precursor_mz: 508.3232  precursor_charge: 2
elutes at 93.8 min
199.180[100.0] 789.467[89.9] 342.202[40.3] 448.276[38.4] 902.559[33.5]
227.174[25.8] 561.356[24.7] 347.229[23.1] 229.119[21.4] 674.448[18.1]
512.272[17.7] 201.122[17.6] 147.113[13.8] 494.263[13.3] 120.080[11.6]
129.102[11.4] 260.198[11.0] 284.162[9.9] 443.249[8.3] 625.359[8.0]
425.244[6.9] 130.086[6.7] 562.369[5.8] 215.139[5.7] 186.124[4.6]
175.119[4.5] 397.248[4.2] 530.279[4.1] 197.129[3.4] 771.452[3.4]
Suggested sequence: ILDIITSLK
Match confidence: firm, 99%
Elemental formula: C47H86N10O14
Precursor mass error: -0.6 ppm
Explained intensity: 85%
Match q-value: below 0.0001
Marked peaks: 129.102 = y1-H2O; 130.086 = y1-NH3; 147.113 = y1; 197.129 = int. IT-H2O; 199.180 = a2; 201.122 = int. SL; 215.139 = int. IT; 227.174 = b2; 229.119 = int. LD; 260.198 = y2; 342.202 = b3; 347.229 = y3; 443.249 = int. DIIT; 448.276 = y4; 561.356 = y5; 674.448 = y6; 771.452 = y7-H2O; 789.467 = y7; 902.559 = y8

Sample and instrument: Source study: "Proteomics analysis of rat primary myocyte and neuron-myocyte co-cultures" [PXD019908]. Taxon: Rattus norvegicus. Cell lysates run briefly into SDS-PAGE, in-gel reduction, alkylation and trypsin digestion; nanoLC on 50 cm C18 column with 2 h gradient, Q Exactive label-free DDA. The peptides result from digestion with trypsin. Acquisition was done on Q Exactive.